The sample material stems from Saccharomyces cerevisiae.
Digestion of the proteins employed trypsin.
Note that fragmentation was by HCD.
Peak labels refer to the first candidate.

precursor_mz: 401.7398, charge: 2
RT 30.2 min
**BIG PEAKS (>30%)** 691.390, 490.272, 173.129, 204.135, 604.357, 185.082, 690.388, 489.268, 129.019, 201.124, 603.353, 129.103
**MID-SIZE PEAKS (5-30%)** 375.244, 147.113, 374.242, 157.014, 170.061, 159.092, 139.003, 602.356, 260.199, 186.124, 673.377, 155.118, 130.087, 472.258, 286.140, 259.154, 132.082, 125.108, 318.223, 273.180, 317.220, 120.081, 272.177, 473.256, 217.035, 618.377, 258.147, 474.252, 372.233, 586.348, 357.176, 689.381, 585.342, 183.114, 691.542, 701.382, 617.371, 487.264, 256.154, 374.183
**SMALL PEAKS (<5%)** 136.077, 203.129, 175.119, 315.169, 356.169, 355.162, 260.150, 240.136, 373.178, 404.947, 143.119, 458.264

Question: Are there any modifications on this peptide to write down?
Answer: No, nothing to report.

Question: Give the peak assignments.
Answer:
y1 +K	147.113
y2 +I	260.199
y3 +N	374.242
y4 +D	489.268
y5 +L	602.356
y6 +S	689.381
b2 +LS	201.124
y1-18	129.103
y1-17	130.087
b2-18	183.114
a2	173.129

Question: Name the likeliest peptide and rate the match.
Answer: LSLDNIK
How sure: 0.99

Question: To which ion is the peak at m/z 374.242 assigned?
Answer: m/z 374.242 corresponds to y3, i.e. the last 3 residues (NIK), charge 1+.

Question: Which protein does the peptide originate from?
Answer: Pre-mRNA-processing ATP-dependent RNA helicase PRP5 (PRP5, P21372), residues 238 to 244.